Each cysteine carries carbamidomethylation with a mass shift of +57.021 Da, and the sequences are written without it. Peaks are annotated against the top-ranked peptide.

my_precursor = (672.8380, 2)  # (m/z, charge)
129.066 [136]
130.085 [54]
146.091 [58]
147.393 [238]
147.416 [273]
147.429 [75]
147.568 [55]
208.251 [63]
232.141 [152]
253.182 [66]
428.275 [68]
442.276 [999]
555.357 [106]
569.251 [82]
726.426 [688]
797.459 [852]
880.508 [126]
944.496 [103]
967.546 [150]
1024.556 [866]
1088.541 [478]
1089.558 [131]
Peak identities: b2 129.066; y2 232.141; y4 442.276; y5 555.357; y7 726.426; y8 797.459; y9 944.496; y11-CH4SO 1024.556; y11 1088.541
Putative peptide: GAQGSM[Oxidation]AGNLPIGR
Assignment confidence: 0.99
Modifications: oxidation on M6; Calculated mass: 1343.6616 Da; Error: -0.1 ppm; Share of listed intensity explained: 75%; Bonds covered: 8 of 13; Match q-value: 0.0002; Protein: Far upstream element-binding protein 3 isoform X2 (LOC113494229, A0A7E5VIV5); Location: 201-214; Taxon: Trichoplusia ni; Precursor neutral mass: 1343.661 Da

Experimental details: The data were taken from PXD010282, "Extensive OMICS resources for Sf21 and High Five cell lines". The study covers Spodoptera frugiperda and Trichoplusia ni. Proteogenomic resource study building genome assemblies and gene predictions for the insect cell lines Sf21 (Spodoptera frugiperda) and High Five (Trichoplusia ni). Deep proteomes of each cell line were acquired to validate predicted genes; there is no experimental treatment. Sample conditions: strain: High Five; material: cells; extract: tryptic peptides, high pH reversed-phase prefractionated; method: MaxQuant Andromeda peak list, HCD FTMS. Enzyme used for proteolysis: trypsin. The software merged each recognised isotope cluster into one peak at charge 1.